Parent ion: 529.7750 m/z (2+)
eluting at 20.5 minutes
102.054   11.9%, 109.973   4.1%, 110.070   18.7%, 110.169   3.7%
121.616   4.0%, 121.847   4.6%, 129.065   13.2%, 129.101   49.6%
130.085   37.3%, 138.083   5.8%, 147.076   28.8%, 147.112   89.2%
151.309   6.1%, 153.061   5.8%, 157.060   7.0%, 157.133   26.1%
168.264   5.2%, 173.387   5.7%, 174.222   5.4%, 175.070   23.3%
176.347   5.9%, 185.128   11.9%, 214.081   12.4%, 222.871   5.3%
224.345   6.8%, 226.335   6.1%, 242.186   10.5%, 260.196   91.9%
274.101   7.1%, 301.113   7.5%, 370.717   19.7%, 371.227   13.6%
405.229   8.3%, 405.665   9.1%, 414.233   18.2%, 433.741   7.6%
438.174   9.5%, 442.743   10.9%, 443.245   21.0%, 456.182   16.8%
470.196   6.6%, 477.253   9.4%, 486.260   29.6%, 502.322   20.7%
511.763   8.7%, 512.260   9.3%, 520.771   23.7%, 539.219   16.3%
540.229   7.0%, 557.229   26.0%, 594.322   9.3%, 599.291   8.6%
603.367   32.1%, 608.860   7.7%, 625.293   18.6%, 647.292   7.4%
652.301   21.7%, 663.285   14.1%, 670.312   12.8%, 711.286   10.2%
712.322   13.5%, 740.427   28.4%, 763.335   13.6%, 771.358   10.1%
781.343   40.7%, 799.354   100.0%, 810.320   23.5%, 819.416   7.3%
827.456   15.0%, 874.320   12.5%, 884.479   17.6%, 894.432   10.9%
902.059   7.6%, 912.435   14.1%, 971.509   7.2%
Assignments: 147.112 [y1]; 260.196 [y2]; 502.322 [y4]; 603.367 [y5]; 740.427 [y6]; 370.717 [y6^2]; 827.456 [y7]; 414.233 [y7^2]; 884.479 [y8]; 442.743 [y8^2]; 971.509 [y9]; 486.260 [y9^2]; 175.070 [b2]; 456.182 [b5]; 557.229 [b6]; 670.312 [b7]; 799.354 [b8]; 912.435 [b9]; 129.101 [y1-H2O]; 130.085 [y1-NH3]; 242.186 [y2-H2O]; 371.227 [y3-H2O]; 405.229 [y7-H2O^2]; 433.741 [y8-H2O^2]; 477.253 [y9-H2O^2]; 157.060 [b2-H2O]; 214.081 [b3-H2O]; 301.113 [b4-H2O]; 438.174 [b5-H2O]; 539.219 [b6-H2O]; 652.301 [b7-H2O]; 781.343 [b8-H2O]; 894.432 [b9-H2O]; 147.076 [a2]; 771.358 [a8]; 520.771 [precursor-H2O^2]; 102.054 [imm(E)]; 110.070 [imm(H)]
Best match: SSGSHTIEIK - 0.99
Formula: C44H75N13O17; Matched intensity: 73%; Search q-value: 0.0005; From protein: SprB (sprB, A1E5U5); Peptide ends: one end was not made by the enzyme; Residues the ladder does not order: none

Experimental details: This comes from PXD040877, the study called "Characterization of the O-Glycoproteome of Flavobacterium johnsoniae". The origin of the sample is Flavobacterium johnsoniae UW101. Experimental condition: strain: UW101; material: soluble fraction; extract: SDS-PAGE gel bands, trypsin digest. Protein cleavage by trypsin. The peptides were measured on Orbitrap Fusion Lumos.